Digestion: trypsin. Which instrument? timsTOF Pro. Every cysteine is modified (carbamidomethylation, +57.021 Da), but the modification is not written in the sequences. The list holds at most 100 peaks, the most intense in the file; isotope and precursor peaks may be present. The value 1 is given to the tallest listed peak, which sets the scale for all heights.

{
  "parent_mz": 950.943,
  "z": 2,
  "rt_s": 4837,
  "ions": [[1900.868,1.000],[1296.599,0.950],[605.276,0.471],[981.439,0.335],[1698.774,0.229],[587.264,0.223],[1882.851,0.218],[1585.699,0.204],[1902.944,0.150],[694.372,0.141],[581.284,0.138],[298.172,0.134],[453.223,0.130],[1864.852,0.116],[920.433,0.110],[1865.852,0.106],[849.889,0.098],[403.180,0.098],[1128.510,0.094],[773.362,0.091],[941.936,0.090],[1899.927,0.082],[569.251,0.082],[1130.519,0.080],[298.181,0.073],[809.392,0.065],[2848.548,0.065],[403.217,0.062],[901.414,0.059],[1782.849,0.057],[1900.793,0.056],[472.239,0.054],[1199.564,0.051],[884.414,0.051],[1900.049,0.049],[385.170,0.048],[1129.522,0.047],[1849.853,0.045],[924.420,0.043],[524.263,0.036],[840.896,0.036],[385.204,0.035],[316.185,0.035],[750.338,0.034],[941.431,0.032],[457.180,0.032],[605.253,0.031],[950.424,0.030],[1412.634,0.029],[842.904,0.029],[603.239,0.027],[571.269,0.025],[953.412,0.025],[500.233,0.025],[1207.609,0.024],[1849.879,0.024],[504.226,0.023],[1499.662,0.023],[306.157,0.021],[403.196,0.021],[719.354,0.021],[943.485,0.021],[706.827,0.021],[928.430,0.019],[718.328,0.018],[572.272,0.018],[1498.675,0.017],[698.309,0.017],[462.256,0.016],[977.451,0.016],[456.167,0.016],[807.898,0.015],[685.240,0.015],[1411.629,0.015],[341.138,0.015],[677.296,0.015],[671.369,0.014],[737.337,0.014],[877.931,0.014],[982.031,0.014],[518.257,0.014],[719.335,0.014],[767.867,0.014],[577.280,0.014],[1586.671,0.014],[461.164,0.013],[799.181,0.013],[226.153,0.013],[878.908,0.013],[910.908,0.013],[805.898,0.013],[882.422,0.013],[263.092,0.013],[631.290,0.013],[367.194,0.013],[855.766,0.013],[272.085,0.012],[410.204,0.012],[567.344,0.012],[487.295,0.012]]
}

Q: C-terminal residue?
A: Arginine, i.e. R.

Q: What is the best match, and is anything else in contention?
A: TTLSSDPAFGDDLGAFMR
Posterior probability: 0.99

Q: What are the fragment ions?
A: parent (1900.868) | y12 (1296.599) | b6 (605.276) | y9 (981.439) | y16 (1698.774) | b6-H2O (587.264) | y15 (1585.699) | y6 (694.372) | y5 (581.284) | b3-H2O (298.172) | y3 (453.223) | b9 (920.433) | y16(2+) (849.889) | int(LSSD) (403.180) | y10 (1128.510) | b8 (773.362) | parent-H2O(2+) (941.936) | y7 (809.392) | b4 (403.217) | b5-H2O (472.239) | y10 isotope (1129.522) | y8 (924.420) | y4 (524.263) | y16-H2O(2+) (840.896) | b4-H2O (385.204) | b3 (316.185) | int(PAFGDD) (603.239) | y2 (306.157) | y14 (1498.675) | b10 (977.451) | y13 (1411.629) | a6 (577.280)